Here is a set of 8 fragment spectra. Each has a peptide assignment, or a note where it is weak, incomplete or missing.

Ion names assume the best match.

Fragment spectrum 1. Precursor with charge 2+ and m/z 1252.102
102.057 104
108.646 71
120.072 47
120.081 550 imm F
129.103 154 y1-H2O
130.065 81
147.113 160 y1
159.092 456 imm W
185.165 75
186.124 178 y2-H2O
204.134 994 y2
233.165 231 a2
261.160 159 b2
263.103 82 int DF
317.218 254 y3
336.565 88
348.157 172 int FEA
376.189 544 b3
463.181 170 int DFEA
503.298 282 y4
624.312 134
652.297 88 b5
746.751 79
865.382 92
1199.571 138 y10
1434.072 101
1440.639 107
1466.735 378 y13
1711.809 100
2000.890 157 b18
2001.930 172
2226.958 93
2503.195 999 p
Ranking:
1. FLDFEAAENPAVIANNFDWIGK + a sodium ion in place of a proton (+21.982 Da) (site open) (40%)
Precursor neutral mass: 2502.189 Da

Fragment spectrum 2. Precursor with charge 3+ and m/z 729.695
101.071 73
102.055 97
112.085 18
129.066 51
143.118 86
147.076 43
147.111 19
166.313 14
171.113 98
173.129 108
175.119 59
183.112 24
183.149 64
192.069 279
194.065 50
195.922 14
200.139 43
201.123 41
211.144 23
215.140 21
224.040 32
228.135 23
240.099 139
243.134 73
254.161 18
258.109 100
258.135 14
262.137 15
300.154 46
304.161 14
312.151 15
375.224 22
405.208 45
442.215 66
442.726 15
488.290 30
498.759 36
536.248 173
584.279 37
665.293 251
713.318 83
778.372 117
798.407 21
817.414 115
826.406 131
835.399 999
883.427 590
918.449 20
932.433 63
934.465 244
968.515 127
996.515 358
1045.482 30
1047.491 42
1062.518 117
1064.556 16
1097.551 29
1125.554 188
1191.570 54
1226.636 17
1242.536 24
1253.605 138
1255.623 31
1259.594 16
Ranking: unidentified
Precursor neutral mass: 2186.063 Da

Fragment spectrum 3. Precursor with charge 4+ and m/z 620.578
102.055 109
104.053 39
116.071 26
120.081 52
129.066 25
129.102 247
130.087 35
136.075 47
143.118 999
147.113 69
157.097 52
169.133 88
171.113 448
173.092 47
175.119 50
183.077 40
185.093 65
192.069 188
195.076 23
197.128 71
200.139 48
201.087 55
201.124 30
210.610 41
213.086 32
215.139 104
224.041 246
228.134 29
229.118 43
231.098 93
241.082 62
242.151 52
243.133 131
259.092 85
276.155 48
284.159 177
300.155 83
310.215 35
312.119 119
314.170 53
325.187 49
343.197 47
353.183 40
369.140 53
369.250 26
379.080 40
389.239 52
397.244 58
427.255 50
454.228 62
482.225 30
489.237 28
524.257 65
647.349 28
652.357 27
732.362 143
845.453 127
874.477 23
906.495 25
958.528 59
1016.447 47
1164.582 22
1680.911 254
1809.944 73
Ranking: unassigned
Precursor neutral mass: 2478.283 Da

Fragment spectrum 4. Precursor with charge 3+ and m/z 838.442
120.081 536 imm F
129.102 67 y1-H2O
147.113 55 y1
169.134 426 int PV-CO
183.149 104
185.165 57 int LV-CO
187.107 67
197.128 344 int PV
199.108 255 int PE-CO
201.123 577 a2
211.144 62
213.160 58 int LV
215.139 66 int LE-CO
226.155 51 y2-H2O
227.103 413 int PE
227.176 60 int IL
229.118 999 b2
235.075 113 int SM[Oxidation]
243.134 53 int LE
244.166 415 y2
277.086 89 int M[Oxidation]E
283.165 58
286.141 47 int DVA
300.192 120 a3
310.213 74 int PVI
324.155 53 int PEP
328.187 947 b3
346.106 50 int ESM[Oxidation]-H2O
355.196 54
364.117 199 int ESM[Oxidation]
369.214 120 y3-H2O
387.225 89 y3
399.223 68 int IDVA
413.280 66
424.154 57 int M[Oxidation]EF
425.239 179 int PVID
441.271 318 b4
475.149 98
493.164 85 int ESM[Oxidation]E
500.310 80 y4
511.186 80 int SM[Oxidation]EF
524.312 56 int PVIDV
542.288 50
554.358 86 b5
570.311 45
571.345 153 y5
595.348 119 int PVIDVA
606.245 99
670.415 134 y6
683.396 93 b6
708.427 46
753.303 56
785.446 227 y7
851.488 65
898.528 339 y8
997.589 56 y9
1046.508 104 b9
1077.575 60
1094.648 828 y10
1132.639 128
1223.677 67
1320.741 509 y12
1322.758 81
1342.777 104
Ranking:
1. DLVILESM[Oxidation]EFPEPVIDVAIE[Methyl]PK (90%)
Source protein: Elongation factor G (fusA, P80868)
Protein positions: 393-414
Precursor neutral mass: 2512.304 Da

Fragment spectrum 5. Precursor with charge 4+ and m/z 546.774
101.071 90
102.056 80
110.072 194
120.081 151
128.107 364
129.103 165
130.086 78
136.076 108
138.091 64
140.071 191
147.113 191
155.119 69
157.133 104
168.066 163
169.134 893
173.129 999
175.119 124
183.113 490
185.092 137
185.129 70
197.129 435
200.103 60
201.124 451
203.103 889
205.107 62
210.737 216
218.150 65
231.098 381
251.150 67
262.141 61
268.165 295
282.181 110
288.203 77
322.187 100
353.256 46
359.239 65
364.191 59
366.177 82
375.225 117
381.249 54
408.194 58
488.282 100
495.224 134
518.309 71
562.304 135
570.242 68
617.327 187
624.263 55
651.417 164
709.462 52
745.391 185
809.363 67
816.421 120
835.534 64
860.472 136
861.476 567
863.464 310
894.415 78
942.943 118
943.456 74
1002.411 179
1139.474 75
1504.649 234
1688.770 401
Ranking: unidentified
Precursor neutral mass: 2183.067 Da

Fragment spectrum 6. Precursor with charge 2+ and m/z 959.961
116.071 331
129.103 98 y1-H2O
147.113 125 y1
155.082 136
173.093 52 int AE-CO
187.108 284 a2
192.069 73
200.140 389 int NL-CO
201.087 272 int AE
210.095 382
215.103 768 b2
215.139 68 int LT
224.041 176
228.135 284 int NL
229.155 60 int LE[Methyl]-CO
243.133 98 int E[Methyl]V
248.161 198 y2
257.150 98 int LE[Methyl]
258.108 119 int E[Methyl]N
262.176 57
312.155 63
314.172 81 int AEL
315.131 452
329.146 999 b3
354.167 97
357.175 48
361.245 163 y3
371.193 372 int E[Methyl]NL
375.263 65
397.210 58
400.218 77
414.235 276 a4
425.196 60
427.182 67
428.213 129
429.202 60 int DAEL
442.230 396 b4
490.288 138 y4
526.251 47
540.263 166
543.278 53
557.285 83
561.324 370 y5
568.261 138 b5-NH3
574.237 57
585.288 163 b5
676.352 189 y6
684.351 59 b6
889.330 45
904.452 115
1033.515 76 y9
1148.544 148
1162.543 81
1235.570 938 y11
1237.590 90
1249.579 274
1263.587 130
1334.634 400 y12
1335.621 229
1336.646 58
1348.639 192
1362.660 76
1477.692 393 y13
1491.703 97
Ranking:
1. AE[Methyl]NLE[Methyl]VSDEEVDAELTK (85%)
Source protein: Trigger factor (tig, P80698)
Protein positions: 369-385
Precursor neutral mass: 1917.907 Da

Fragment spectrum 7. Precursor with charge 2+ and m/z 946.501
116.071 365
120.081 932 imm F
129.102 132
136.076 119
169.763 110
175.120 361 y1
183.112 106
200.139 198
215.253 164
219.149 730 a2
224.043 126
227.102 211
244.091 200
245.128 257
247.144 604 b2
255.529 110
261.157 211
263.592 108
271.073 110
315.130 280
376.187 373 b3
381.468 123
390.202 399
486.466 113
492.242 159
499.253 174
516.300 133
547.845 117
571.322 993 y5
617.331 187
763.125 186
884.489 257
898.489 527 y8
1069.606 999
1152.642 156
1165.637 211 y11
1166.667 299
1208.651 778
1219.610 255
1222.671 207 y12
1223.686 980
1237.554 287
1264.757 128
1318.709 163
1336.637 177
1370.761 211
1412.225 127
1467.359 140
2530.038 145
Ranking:
1. FVEFFGPGIAE[Methyl]LPLADR (35%)
Precursor neutral mass: 1890.987 Da

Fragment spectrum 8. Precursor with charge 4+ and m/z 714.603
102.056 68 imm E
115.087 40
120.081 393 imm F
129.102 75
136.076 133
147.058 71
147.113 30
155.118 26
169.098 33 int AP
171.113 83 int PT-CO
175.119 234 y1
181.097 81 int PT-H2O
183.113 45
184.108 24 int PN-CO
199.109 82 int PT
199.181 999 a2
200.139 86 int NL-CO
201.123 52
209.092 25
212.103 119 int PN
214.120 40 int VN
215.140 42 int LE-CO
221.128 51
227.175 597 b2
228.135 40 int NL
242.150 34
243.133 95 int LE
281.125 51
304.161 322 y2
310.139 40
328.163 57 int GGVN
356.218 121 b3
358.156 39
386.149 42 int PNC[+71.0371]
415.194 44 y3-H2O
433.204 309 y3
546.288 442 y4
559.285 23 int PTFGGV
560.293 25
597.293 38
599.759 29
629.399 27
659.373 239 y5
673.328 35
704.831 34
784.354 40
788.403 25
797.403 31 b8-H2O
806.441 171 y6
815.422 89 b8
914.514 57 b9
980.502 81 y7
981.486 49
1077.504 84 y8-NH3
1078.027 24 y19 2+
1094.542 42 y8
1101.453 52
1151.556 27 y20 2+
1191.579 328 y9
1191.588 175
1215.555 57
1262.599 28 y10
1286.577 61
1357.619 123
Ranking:
1. LLEPTFGGVNLEDIAAPNC[Propionamide]FIIEER, carrying an aluminium ion in place of three protons (+23.958 Da) at an undetermined site (40%)
Precursor neutral mass: 2854.383 Da

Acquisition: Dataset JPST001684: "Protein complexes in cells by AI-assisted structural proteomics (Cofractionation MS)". The origin of the sample is Bacillus subtilis subsp. subtilis str. 168. Proteins were cut into peptides with trypsin. Data acquired on Q Exactive.